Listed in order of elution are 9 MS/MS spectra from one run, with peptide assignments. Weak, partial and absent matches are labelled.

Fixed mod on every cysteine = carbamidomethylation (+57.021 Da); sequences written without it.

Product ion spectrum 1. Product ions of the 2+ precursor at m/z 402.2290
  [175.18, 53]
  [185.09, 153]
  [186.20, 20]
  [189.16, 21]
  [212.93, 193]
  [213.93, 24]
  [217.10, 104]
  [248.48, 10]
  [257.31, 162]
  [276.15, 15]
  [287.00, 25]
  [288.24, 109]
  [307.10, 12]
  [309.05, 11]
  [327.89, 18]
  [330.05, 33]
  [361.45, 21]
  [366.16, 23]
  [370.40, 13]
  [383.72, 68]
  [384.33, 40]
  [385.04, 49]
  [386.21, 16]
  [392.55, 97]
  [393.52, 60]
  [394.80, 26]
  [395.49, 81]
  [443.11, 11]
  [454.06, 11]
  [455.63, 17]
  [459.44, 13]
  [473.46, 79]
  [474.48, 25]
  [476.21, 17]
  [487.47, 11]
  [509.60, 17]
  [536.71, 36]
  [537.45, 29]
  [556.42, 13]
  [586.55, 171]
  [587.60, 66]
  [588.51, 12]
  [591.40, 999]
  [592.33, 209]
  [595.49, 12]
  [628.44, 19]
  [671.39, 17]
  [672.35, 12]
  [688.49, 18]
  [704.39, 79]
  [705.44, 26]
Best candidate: VIDDITK, probability 0.95
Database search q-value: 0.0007
Residues whose order the peaks leave open: I5-K7
Annotated peaks:
591.40 → y5
592.33 → y5 isotope
212.93 → b2
185.09 → a2
704.39 → y6
705.44 → y6 isotope
361.45 → y3

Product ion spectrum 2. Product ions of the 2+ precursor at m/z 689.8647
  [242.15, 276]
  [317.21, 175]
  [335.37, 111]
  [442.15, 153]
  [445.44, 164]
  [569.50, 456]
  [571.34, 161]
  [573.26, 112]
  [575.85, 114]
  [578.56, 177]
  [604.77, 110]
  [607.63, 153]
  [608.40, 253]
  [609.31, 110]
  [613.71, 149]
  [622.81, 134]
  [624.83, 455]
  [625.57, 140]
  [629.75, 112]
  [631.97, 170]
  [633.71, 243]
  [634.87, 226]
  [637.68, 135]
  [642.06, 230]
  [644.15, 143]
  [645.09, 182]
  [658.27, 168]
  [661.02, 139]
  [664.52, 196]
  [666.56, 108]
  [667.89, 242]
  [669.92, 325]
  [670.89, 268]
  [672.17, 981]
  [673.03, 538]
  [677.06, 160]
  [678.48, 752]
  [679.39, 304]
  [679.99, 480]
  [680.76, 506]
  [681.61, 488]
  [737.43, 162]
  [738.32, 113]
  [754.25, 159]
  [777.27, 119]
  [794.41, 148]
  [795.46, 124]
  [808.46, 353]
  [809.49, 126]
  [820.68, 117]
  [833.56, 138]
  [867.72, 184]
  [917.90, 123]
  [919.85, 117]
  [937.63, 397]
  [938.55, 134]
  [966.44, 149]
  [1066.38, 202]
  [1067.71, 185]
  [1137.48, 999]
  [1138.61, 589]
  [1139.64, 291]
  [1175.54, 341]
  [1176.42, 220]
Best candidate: IQAEEAEYKLGK, probability 0.99
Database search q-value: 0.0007
Residues whose order the peaks leave open: I1-Q2, G11-K12
Annotated peaks:
1137.48 → y10
1138.61 → y10 isotope
680.76 → parent-H2O²⁺
569.50 → y10²⁺
937.63 → y8
808.46 → y7
1175.54 → b10
242.15 → b2
608.40 → y5
1176.42 → b10 isotope
1066.38 → y9
317.21 → y3
445.44 → y4
737.43 → y6
571.34 → b5
754.25 → b7-NH3
442.15 → b4
938.55 → y8 isotope
809.49 → y7 isotope
609.31 → y5 isotope

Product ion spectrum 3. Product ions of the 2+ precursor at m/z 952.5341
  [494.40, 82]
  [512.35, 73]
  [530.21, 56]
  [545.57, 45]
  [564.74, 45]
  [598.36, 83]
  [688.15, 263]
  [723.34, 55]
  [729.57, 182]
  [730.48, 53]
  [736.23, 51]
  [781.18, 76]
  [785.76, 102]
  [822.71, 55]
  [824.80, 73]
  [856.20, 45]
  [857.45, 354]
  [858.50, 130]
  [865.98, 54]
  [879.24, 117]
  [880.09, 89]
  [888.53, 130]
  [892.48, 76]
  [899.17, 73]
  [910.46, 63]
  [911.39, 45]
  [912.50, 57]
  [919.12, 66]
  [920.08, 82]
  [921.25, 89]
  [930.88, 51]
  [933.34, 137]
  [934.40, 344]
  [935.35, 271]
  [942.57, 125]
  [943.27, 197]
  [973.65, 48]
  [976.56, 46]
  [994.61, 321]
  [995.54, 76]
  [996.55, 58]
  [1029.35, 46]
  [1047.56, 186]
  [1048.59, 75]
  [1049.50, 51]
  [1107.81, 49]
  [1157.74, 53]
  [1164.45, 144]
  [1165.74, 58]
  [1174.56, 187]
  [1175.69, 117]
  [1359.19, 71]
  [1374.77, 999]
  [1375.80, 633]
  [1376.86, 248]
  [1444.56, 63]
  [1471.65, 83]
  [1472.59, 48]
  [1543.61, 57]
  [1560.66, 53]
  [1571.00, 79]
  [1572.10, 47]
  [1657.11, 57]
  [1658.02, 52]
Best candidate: ASGQSVPLGIHPSNVVITK, probability 0.99
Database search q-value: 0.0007
Residues whose order the peaks leave open: A1-V6, P7-L8, G9-I10, P12-K19
Annotated peaks:
1374.77 → y13
1375.80 → y13 isotope
857.45 → y8
994.61 → y9
688.15 → y13²⁺
943.27 → parent-H2O²⁺
1047.56 → b11
1164.45 → y11
858.50 → y8 isotope
892.48 → b10-H2O
995.54 → y9 isotope
1048.59 → b11 isotope
512.35 → b6-H2O
910.46 → b10
530.21 → b6
723.34 → b8-NH3
976.56 → y9-H2O
911.39 → b10 isotope

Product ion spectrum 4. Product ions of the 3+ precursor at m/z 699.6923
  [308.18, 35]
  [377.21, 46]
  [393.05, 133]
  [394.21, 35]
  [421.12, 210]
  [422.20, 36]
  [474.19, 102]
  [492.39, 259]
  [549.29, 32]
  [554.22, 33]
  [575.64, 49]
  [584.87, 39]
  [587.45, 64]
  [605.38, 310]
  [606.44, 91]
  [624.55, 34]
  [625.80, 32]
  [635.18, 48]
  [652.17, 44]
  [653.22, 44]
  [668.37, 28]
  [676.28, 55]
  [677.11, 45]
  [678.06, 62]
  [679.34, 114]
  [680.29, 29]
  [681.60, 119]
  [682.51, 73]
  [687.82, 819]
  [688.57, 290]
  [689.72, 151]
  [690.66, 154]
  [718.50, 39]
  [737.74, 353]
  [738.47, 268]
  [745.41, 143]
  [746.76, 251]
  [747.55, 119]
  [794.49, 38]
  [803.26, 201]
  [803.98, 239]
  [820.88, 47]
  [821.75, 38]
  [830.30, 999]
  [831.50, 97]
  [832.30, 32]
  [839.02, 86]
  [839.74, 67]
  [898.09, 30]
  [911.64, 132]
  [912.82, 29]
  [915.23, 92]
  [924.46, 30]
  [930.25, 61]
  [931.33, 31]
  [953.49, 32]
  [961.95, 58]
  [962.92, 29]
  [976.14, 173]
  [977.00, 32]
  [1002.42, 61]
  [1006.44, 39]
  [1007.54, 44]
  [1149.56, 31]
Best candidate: YSGLPANQVFGSGTILDTTR, probability 0.90
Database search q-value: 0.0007
Residues whose order the peaks leave open: Y1-G3, P5-T14, T19-R20
Annotated peaks:
737.74 → b15-H2O²⁺
605.38 → y5
492.39 → y4
746.76 → b15²⁺ or y14-NH3²⁺
421.12 → b4
690.66 → b14²⁺
911.64 → b18²⁺
681.60 → b14-H2O²⁺
474.19 → y4-H2O
915.23 → y18-H2O²⁺
606.44 → y5 isotope
839.02 → y16²⁺
587.45 → y5-H2O
377.21 → y3
718.50 → y6
422.20 → b4 isotope
308.18 → b3

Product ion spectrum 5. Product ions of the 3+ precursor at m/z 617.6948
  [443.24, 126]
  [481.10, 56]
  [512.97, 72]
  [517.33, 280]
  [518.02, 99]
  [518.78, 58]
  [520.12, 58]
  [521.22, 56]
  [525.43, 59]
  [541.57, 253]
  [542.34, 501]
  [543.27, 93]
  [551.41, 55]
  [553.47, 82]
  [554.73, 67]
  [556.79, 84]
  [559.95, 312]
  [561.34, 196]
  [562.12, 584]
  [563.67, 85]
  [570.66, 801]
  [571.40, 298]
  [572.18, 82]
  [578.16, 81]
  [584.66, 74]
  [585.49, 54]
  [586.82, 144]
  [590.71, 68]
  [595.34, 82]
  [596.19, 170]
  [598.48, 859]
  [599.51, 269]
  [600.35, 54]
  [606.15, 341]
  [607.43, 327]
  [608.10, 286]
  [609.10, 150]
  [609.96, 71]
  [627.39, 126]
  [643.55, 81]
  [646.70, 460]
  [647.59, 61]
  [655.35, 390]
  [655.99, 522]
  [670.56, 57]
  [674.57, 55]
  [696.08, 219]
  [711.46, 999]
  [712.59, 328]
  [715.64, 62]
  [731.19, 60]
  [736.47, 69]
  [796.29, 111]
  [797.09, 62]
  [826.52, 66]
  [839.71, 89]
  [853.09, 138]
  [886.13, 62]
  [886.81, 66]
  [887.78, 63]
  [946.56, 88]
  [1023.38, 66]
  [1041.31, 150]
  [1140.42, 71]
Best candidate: GVSQAVANVNTVIGPALIK, probability 0.90
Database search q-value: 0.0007
Residues whose order the peaks leave open: G1-A5, A7-V9, N10-V12, P15-I18
Annotated peaks:
711.46 → y7
598.48 → y6
570.66 → b12²⁺
542.34 → b6
655.35 → y13²⁺
712.59 → y7 isotope
599.51 → y6 isotope
541.57 → y5
853.09 → b18²⁺
443.24 → b5
627.39 → b13²⁺
543.27 → b6 isotope
595.34 → b7-H2O
826.52 → b9

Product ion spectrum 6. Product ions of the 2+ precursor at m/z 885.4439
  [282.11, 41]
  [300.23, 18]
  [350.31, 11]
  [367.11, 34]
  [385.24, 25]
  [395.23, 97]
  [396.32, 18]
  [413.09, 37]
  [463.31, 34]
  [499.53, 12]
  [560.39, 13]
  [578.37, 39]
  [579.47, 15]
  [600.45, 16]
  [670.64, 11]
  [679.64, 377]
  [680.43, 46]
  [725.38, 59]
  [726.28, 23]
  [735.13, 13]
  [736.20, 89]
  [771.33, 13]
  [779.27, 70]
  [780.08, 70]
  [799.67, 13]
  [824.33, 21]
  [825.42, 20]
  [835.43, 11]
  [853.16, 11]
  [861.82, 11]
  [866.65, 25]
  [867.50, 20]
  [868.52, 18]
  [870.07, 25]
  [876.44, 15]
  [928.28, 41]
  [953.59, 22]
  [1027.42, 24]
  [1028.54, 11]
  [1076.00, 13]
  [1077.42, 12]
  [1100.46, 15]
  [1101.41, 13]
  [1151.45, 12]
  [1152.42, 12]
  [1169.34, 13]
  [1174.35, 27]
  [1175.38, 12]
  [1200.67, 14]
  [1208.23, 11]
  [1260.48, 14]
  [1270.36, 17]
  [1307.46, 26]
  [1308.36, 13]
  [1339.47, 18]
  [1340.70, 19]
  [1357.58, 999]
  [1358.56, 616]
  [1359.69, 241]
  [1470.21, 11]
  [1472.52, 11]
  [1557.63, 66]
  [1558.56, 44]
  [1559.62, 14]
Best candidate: IVSIPCFEVFDTQSK, probability 0.99
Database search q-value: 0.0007
Residues whose order the peaks leave open: I1-V2, P5-F7, T12-K15
Annotated peaks:
1357.58 → y11
1358.56 → y11 isotope
679.64 → y11²⁺
395.23 → b4-H2O
736.20 → y12²⁺
779.27 → y13²⁺
1557.63 → y13
725.38 → y6
1558.56 → y13 isotope
282.11 → b3-H2O
928.28 → b8-H2O
578.37 → y5
463.31 → y4
1307.46 → b11
385.24 → a4
1027.42 → b9-H2O
726.28 → y6 isotope
953.59 → y8
824.33 → y7
396.32 → b4-H2O isotope
579.47 → y5 isotope
1308.36 → b11 isotope
1028.54 → b9-H2O isotope

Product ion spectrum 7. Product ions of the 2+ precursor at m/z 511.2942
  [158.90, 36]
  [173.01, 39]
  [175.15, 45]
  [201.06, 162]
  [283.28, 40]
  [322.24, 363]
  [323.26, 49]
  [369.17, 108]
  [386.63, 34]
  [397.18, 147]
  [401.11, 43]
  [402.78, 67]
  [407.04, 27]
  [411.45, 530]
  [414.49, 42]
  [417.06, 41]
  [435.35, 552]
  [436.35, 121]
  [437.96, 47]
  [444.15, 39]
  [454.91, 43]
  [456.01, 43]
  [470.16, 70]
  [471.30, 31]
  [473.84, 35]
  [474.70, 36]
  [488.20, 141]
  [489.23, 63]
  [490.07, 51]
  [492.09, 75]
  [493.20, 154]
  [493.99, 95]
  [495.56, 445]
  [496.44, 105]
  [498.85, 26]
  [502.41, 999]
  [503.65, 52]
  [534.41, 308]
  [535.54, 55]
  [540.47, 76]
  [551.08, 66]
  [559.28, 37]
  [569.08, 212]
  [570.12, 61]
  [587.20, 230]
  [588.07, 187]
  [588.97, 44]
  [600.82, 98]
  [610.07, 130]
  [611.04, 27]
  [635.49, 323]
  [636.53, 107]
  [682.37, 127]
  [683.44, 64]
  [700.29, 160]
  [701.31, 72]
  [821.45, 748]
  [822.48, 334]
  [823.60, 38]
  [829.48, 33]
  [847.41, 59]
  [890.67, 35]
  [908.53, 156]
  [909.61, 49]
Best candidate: ISWTVLFR, probability 0.99
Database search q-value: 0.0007
Residues whose order the peaks leave open: none
Annotated peaks:
502.41 → parent-H2O²⁺
821.45 → y6
435.35 → y3
411.45 → y6²⁺
322.24 → y2
822.48 → y6 isotope
635.49 → y5
534.41 → y4
587.20 → b5
201.06 → b2
700.29 → b6
908.53 → y7
488.20 → b4
682.37 → b6-H2O
436.35 → y3 isotope
369.17 → b3-H2O
636.53 → y5 isotope
701.31 → b6 isotope
470.16 → b4-H2O
683.44 → b6-H2O isotope
489.23 → b4 isotope
847.41 → b7
535.54 → y4 isotope
909.61 → y7 isotope
175.15 → y1
173.01 → a2
829.48 → b7-H2O

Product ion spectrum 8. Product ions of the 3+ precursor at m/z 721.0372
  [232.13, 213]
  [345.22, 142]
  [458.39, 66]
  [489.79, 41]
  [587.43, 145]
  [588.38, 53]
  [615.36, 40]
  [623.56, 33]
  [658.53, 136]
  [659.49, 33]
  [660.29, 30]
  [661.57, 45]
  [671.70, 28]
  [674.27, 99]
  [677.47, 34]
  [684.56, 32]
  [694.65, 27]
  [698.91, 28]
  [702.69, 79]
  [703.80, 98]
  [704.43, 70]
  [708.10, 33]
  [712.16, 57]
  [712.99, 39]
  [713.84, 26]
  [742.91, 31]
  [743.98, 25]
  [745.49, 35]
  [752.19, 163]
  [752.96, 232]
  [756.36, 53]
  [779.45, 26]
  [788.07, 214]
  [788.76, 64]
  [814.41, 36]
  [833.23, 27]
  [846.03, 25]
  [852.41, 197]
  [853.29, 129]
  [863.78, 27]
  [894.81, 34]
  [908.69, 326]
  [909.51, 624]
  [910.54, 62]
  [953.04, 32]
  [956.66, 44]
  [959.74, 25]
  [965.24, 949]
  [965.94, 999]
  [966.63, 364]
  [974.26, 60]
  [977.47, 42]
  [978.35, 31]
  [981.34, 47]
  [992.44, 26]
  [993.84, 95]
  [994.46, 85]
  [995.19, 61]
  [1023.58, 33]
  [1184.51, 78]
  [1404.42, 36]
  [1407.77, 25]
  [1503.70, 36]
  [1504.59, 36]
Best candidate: IALEANDPTCVYGVAELLGR, probability 0.90
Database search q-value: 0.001
Residues whose order the peaks leave open: I1-V11, G13-V14
Annotated peaks:
965.94 → b18²⁺
908.69 → b17²⁺
788.07 → b15²⁺
232.13 → y2
852.41 → b16²⁺
752.19 → b14²⁺
587.43 → y5
345.22 → y3
658.53 → y6
674.27 → b12²⁺
993.84 → b19²⁺
1184.51 → b11
458.39 → y4
588.38 → y5 isotope
956.66 → b18-H2O²⁺
977.47 → y9
814.41 → y8
1503.70 → b14
1504.59 → b14 isotope
659.49 → y6 isotope
978.35 → y9 isotope

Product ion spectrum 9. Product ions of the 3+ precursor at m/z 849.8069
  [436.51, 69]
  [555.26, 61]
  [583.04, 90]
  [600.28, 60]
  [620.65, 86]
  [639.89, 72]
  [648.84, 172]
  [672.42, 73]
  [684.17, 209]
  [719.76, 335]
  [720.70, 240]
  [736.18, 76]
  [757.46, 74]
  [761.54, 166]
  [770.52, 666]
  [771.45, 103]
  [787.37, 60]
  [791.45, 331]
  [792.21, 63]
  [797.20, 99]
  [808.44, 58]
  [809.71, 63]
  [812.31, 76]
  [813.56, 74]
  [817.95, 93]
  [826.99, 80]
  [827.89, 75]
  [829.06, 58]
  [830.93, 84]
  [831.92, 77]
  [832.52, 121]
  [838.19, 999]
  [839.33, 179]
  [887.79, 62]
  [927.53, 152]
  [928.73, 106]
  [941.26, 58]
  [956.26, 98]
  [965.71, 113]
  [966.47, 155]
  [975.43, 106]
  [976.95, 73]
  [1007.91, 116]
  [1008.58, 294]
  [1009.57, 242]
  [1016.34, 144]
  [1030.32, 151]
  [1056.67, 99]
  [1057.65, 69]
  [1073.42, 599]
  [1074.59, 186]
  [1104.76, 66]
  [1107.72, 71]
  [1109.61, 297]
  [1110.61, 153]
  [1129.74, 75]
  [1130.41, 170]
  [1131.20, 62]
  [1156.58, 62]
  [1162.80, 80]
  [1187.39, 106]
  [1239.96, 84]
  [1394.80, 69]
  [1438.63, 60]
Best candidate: ASIINTASVVALVGAATPQLAYTTSK, probability 0.60
Annotated peaks:
770.52 → b17²⁺
719.76 → b16²⁺
1109.61 → y10
1008.58 → y9
648.84 → b14²⁺
1110.61 → y10 isotope
975.43 → b21²⁺
1056.67 → b22²⁺
620.65 → b13²⁺
1129.74 → y23-H2O²⁺
639.89 → b14-H2O²⁺
555.26 → y10²⁺
600.28 → b6
1438.63 → b16

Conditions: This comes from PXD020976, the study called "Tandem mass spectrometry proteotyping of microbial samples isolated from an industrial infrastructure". The proteins underwent trypsin digestion. Acquisition was done on LTQ Orbitrap. Fragment masses are of low resolution, good to about 0.5 m/z.